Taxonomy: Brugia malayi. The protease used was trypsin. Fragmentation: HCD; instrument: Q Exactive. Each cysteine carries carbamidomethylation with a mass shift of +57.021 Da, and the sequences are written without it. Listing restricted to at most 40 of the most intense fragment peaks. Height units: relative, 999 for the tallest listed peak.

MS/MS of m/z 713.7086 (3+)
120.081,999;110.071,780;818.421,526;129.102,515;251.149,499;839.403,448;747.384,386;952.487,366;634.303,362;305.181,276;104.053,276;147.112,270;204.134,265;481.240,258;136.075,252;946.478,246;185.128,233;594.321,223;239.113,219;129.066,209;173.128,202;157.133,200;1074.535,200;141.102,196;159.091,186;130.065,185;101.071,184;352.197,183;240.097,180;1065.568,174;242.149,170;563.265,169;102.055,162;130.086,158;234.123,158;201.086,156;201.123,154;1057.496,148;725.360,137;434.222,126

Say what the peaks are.
147.112 -> y1 +K; 204.134 -> y2 +G; 305.181 -> y3 +T; 434.222 -> y4 +E; 563.265 -> y5 +E; 634.303 -> y6 +A; 747.384 -> y7 +I; 818.421 -> y8 +A; 946.478 -> y9 +Q; 1074.535 -> y10 +Q; 251.149 -> b2 +LH; 352.197 -> b3 +T; 481.240 -> b4 +E; 594.321 -> b5 +I; 725.360 -> b6 +M; 839.403 -> b7 +N; 952.487 -> b8 +L; 1065.568 -> b9 +L; 129.102 -> y1-H2O; 130.086 -> y1-NH3; 157.133 -> int AI-CO; 185.128 -> int AI; 201.086 -> int AE; 239.113 -> int HT; 242.149 -> int LQ; 101.071 -> immonium Q; 102.055 -> immonium E; 104.053 -> immonium M; 110.071 -> immonium H

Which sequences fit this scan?
LHTEIMNLLQQAIAEETGK
Match probability: 99%
Other candidates: none